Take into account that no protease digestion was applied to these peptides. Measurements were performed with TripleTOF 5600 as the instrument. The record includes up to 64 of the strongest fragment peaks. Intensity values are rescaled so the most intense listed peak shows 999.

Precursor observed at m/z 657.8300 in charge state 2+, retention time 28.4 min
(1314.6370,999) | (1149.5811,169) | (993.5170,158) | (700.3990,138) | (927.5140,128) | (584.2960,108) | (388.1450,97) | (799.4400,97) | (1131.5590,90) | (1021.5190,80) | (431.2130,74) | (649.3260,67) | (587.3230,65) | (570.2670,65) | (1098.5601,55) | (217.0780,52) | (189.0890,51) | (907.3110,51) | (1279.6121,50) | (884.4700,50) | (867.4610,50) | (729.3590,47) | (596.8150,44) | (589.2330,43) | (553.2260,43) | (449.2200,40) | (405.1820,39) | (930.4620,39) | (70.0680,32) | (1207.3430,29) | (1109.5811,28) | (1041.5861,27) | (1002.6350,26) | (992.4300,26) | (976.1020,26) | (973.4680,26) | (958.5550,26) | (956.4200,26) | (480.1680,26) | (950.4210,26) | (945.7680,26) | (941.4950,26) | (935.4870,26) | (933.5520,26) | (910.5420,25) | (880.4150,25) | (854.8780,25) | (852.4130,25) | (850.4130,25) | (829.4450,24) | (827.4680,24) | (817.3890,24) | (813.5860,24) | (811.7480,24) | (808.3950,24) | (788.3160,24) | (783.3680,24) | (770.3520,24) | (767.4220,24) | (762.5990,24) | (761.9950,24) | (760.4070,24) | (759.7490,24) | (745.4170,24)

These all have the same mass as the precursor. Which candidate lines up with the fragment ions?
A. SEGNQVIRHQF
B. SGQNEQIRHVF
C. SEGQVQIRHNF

A.

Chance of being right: 0.95
Fragment assignments: [(700.3990, "y5"), (927.5140, "y7"), (1098.5601, "y9"), (217.0780, "b2"), (388.1450, "b4"), (884.4700, "b8"), (1021.5190, "b9"), (1149.5811, "b10"), (570.2670, "y4-NH3"), (1131.5590, "b10-H2O"), (189.0890, "a2"), (993.5170, "a9"), (649.3260, "prec-NH3^2")]